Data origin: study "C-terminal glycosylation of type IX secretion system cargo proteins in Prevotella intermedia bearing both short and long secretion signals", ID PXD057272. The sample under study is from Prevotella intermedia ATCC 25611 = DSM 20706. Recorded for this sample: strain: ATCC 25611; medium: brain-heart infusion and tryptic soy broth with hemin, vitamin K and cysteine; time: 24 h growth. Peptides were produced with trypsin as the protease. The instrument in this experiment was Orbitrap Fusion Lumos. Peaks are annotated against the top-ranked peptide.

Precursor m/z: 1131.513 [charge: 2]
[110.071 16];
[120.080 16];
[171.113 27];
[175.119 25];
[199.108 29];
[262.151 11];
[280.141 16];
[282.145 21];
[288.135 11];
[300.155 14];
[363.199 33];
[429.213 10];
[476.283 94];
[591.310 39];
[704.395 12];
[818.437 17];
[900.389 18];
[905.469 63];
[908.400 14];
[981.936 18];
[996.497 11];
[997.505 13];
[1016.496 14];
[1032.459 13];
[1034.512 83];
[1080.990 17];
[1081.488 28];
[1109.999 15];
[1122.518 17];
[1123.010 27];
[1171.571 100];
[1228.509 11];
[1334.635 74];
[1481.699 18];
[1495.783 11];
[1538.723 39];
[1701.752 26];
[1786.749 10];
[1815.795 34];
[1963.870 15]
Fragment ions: imm H at 110.071, imm F at 120.080, a2 at 171.113, y1 at 175.119, b2 at 199.108, y2 at 262.151, b3-H2O at 282.145, b3 at 300.155, y3 at 363.199, b4-H2O at 429.213, y4 at 476.283, y5 at 591.310, y6 at 704.395, y7 at 818.437, y8 at 905.469, y15^2 at 908.400, y16^2 at 981.936, y9-H2O at 1016.496, y17^2 at 1032.459, y9 at 1034.512, y18^2 at 1080.990, y18^2 13C at 1081.488, y10 at 1171.571, b10 at 1228.509, y11 at 1334.635, y12 at 1481.699, y13 at 1538.723, y14 at 1701.752, b15 at 1786.749, y15 at 1815.795
Proposed peptide: TPTFNM[Dioxidation]GFYHESNIDITSR
Confidence: 0.90
Competing matches: none in contention
Calculated mass: 2261.0059 Da
Explained intensity: 86%
Order not fixed by the main ion series: none